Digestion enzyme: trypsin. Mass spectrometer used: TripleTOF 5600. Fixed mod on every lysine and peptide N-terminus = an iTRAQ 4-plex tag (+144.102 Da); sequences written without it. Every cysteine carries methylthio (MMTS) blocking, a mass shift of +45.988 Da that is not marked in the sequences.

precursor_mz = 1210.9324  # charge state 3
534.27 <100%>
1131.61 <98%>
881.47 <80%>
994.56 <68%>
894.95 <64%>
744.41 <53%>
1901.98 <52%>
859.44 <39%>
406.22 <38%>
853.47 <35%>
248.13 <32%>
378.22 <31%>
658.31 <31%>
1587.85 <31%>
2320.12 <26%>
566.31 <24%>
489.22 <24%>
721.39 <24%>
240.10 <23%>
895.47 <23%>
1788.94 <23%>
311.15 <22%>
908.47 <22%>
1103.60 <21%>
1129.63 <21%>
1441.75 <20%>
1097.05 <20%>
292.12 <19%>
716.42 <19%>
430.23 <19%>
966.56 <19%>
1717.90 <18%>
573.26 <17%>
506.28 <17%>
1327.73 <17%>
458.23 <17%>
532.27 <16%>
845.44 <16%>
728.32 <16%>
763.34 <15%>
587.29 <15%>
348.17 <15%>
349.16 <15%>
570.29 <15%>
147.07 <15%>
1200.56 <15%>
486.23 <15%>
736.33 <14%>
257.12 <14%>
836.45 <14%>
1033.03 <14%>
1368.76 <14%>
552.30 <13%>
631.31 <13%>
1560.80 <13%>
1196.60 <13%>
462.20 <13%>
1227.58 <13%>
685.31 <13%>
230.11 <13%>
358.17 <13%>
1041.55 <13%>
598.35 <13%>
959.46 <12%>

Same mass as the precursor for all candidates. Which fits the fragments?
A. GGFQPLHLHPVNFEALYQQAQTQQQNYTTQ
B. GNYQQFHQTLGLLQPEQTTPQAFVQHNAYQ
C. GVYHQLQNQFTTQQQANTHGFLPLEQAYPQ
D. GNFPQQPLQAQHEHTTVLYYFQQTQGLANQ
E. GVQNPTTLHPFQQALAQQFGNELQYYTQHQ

A

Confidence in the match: 0.99
Labelled peaks: 147.07 = y1, 230.11 = y2-H2O, 248.13 = y2, 257.12 = int QQ, 292.12 = int YQ, 358.17 = int QTQ, 378.22 = a3, 406.22 = b3, 486.23 = int QTQQ, 506.28 = a4, 534.27 = b4, 566.31 = b9(2+), 658.31 = int PVNFEA, 716.42 = a6, 721.39 = b12(2+), 736.33 = y6-H2O, 744.41 = b6, 853.47 = a7, 859.44 = b14(2+), 881.47 = b7, 894.95 = b15(2+), 966.56 = a8, 994.56 = b8, 1033.03 = b17(2+), 1097.05 = b18(2+), 1131.61 = b9, 1196.60 = b20(2+), 1327.73 = b11, 1441.75 = b12, 1717.90 = b14, 1788.94 = b15, 1901.98 = b16